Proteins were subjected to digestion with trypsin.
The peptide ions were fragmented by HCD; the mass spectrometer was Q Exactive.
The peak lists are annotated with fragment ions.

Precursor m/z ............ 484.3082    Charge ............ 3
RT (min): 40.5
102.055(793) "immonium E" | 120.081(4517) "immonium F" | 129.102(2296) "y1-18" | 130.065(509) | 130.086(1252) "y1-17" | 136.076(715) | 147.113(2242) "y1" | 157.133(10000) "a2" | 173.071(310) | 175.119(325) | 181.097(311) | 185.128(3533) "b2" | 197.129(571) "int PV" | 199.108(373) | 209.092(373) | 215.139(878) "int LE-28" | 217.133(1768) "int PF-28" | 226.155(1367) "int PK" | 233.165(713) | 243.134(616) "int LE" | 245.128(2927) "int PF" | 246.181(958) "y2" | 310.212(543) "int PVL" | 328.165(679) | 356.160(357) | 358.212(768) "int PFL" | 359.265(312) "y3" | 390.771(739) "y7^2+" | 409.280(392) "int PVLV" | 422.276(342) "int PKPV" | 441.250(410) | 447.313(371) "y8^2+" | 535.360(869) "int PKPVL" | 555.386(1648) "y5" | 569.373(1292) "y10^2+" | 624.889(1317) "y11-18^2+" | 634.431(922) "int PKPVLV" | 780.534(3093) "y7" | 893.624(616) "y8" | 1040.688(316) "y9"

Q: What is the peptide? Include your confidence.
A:
#1 ALEPFLPKPVLVK - high

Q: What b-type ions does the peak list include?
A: b2.

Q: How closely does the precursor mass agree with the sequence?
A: The calculated m/z equals 484.3059; accordingly, the error equals +4.7 ppm.

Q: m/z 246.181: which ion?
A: m/z 246.181 is due to y2, that is, the last 2 residues (VK), charge 1+.